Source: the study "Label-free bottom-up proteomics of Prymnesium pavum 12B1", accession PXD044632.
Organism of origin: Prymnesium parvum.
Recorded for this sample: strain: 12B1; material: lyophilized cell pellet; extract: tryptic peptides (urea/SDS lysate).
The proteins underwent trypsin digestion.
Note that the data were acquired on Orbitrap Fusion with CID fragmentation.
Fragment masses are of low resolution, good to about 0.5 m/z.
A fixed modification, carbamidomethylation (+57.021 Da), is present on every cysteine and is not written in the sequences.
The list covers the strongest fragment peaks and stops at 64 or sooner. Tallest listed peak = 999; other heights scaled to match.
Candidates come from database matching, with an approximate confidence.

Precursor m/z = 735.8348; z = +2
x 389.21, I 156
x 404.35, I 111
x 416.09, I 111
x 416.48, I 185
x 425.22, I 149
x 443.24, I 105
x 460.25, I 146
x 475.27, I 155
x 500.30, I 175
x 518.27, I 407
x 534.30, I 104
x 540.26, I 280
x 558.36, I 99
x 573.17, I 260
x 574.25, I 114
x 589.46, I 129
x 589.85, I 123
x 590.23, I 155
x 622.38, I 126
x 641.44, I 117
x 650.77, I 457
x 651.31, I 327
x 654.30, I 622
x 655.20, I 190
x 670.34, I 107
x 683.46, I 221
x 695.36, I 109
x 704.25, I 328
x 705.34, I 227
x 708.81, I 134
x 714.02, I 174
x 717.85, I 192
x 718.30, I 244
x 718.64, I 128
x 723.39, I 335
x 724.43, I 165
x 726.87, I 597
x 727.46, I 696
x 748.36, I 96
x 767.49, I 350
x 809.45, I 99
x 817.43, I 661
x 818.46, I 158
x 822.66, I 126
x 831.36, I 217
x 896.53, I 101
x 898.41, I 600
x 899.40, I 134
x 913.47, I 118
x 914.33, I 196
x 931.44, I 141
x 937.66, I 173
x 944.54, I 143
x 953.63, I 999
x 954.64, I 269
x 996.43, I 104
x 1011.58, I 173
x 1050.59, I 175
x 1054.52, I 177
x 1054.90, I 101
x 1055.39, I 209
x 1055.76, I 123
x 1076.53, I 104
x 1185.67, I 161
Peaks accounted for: 425.22 y3, 460.25 b4, 540.26 y4, 573.17 b5, 574.25 b5 13C, 650.77 y10^2+, 654.30 y5, 655.20 y5 13C, 704.25 b6, 726.87 prec-H2O^2+, 767.49 y6, 817.43 b7, 818.46 b7 13C, 898.41 y7, 899.40 y7 13C, 913.47 b8-H2O, 931.44 b8, 1011.58 y8
Plausible peptides:
1) AVCELMLNDYSR, probability 99%
Modified residues: only the fixed ones
Elemental formula: C61H99N17O21S2
Theoretical neutral mass: 1469.6643 Da
Error: -6.3 ppm
Backbone bonds with an ion: 7 of 11
Protein: NAD-dependent epimerase/dehydratase domain-containing protein (AB1Y20_022982, A0AB34JD28)
Position in protein: 165-176
Order not fixed by the main ion series: A1-V2, C3-E4, Y10-R12